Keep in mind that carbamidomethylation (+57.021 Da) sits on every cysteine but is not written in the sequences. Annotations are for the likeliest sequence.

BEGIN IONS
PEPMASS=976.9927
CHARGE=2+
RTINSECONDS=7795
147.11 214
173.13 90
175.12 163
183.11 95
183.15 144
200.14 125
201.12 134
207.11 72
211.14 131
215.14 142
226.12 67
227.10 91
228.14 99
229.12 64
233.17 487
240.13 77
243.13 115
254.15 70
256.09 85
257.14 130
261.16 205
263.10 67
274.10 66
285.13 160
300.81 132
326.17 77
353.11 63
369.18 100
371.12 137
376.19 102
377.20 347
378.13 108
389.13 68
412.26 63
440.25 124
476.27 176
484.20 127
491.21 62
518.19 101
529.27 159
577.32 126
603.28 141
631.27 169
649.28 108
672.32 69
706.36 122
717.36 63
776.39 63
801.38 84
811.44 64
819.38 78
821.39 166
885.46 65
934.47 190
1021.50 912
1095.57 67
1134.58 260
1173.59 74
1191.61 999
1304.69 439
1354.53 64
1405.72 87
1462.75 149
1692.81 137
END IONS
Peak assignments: {"147.11": "y1", "377.20": "y3", "476.27": "y4", "577.32": "y5", "706.36": "y6", "821.39": "y7", "934.47": "y8", "1021.50": "y9", "1134.58": "y10", "1191.61": "y11", "1304.69": "y12", "1462.75": "y14", "1692.81": "y16", "261.16": "b2", "376.19": "b3", "491.21": "b4", "649.28": "b6", "819.38": "b8", "1173.59": "y11-H2O", "631.27": "b6-H2O", "801.38": "b8-H2O", "233.17": "a2", "173.13": "internal IS-CO", "183.11": "internal IS-H2O", "201.12": "internal IS", "215.14": "internal TL", "229.12": "internal LD", "256.09": "internal DGT-H2O", "263.10": "internal FD", "274.10": "internal DGT", "378.13": "internal FDD", "389.13": "internal DDGT"}
Possible identities:
  LFDDGTLGISLDETVTEK [0.99]
Mods: none
Formula: C85H137N19O33
Calculated mass: 1951.9626 Da
Error: +4.2 ppm
Matched intensity: 67%
Stretches of unproven order: L1-F2, G5-T6, T16-E17

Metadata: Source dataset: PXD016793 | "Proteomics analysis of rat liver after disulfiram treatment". The origin of the sample is Rattus norvegicus. Recorded for this sample: strain: Sprague-Dawley; material: liver; treatment: disulfiram; dose: 100 mg/kg body weight; medium: standard diet; time: 12 weeks. Digestion: trypsin. Instrument: Q Exactive, HCD.